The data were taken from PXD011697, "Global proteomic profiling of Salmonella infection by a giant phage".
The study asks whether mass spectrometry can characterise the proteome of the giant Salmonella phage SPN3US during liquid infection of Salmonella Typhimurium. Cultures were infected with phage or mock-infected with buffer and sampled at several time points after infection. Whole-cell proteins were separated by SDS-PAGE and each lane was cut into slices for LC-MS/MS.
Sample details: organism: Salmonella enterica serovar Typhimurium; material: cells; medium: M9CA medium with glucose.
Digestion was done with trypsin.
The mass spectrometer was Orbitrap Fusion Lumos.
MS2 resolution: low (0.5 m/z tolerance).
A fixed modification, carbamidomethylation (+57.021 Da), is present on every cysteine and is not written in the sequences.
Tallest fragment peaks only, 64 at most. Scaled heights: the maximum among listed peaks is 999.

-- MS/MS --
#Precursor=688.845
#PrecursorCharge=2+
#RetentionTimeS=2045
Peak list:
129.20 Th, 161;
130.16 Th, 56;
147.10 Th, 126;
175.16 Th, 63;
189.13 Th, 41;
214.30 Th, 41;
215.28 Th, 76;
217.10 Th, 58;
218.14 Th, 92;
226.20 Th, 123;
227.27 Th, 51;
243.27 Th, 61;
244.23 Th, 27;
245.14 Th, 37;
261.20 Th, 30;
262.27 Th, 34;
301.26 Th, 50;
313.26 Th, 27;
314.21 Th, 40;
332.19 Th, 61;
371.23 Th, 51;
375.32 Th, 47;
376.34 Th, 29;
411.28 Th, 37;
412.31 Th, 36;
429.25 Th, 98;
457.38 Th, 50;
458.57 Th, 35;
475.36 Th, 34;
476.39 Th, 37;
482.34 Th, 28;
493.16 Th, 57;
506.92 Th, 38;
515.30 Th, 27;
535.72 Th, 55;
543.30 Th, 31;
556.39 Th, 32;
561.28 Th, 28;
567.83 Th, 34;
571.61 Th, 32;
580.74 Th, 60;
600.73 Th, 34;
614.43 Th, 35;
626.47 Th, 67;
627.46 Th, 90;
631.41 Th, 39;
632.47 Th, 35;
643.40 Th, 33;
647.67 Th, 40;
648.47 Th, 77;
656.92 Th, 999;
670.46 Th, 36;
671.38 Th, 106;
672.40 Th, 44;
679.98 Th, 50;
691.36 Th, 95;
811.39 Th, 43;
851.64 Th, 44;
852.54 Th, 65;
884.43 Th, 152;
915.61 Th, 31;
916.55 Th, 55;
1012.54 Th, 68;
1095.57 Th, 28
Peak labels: [(147.10, "y1"), (218.14, "y2"), (493.16, "y4"), (243.27, "b2"), (371.23, "b3"), (884.43, "b7"), (1012.54, "b8"), (129.20, "y1-H2O")]
Best match: LEQLREDQM[Oxidation]AK [firm, 99%]
Calculated mass: 1375.6766 Da | Backbone bonds with an ion: 6 of 10 | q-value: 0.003 | Precursor neutral mass: 1375.675 Da | Residues whose order the peaks leave open: L1-E2, L4-D7